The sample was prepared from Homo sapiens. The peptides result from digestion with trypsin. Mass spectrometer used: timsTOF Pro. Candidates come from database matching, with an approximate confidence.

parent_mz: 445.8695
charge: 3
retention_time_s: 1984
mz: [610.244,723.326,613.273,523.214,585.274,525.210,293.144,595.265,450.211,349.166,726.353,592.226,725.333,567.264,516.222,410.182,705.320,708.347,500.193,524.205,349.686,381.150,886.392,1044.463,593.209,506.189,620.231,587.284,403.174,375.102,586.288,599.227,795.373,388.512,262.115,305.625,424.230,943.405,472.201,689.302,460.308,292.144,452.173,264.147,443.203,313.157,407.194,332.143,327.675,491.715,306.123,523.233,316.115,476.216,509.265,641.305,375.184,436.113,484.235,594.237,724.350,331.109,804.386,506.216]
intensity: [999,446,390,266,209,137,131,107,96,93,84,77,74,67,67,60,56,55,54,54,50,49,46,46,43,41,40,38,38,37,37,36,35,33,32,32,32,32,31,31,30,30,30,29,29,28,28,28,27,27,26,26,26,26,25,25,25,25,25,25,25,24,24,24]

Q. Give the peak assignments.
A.
* 349.166 = y2 +C[+71.0371]R
* 523.214 = y3 +C[+71.0371]
* 610.244 = y4 +S
* 305.625 = y4++
* 723.326 = y5 +L
* 886.392 = y6 +Y
* 943.405 = y7 +G
* 1044.463 = y8 +T
* 292.144 = b3 +PGH
* 450.211 = b5 +TG
* 613.273 = b6 +Y
* 726.353 = b7 +L
* 407.194 = b8++ +S
* 332.143 = y2-NH3
* 506.189 = y3-NH3
* 592.226 = y4-H2O
* 593.209 = y4-NH3
* 705.320 = y5-H2O
* 375.184 = b4-H2O
* 595.265 = b6-H2O
* 708.347 = b7-H2O
* 795.373 = b8-H2O
* 264.147 = a3
* 585.274 = a6

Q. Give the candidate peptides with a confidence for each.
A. PGHTGYLSC[+71.0371]C[+71.0371]R
How sure: near certain